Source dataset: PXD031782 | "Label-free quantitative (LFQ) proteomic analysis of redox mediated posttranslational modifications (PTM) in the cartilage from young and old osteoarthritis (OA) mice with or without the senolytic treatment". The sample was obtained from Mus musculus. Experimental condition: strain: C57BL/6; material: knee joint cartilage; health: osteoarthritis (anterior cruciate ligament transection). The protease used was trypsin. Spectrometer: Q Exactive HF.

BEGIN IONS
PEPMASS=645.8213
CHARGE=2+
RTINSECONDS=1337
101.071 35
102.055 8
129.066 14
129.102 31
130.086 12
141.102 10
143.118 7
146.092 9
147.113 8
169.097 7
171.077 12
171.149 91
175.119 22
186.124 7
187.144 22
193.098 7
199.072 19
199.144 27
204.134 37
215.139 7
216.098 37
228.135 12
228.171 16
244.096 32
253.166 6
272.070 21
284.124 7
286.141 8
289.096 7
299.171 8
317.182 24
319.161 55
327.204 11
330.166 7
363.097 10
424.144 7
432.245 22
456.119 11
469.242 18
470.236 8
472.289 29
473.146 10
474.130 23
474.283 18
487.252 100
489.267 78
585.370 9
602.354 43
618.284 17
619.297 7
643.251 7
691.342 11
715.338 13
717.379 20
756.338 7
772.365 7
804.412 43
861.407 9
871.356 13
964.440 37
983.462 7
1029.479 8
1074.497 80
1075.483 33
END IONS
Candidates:
- VVQC[+57.0215]SDLGLD[+57.0215]K (75%)
Annotation:
  101.071 immonium Q
  129.102 y1-H2O
  130.086 y1-NH3
  147.113 y1
  171.149 a2
  199.144 b2
  228.135 internal VQ
  286.141 internal LD[+57.0215]
  289.096 internal QC[+57.0215]
  319.161 y2
  327.204 b3
  363.097 internal C[+57.0215]SD
  432.245 y3
  489.267 y4
  602.354 y5
  717.379 y6
  804.412 y7
  964.440 y8
  1074.497 y9-H2O
  1075.483 y9-NH3